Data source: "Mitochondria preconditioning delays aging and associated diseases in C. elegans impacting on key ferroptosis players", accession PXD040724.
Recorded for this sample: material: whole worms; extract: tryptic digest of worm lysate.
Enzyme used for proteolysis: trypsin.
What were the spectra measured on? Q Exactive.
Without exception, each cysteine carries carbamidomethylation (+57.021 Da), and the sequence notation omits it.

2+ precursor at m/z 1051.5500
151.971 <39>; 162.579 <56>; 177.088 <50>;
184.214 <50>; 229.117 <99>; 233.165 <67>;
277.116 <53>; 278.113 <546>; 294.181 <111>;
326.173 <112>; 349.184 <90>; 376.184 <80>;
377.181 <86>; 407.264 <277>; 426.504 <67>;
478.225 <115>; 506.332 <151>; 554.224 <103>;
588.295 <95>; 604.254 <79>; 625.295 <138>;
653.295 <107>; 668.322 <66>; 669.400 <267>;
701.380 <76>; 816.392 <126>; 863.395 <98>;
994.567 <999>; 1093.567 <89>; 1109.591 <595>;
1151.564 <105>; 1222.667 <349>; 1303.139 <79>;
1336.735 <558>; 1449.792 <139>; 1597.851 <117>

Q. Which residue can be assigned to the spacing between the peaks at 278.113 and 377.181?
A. The gap equals 99.068 and corresponds to valine (V), which has a residue mass of 99.068.

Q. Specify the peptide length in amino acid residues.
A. Its length is 18 residues.

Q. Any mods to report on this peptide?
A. No modification to report.

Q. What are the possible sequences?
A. GGYVEFLNLDPEVYVLFK - 99%

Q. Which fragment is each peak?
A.
* 229.12 = int(VE)
* 277.12 = int(EF)
* 278.11 = b3
* 294.18 = y2
* 326.17 = int(LDP)
* 349.18 = a4
* 376.18 = int(VEF)
* 377.18 = b4
* 407.26 = y3
* 506.33 = y4
* 625.30 = a6
* 653.30 = b6
* 669.40 = y5
* 863.40 = b8-NH3
* 994.57 = y8
* 1109.59 = y9
* 1222.67 = y10
* 1336.74 = y11
* 1449.79 = y12

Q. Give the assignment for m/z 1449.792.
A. m/z: 1449.792 | Ion: y12 | Description: the last 12 residues (LNLDPEVYVLFK), charge 1+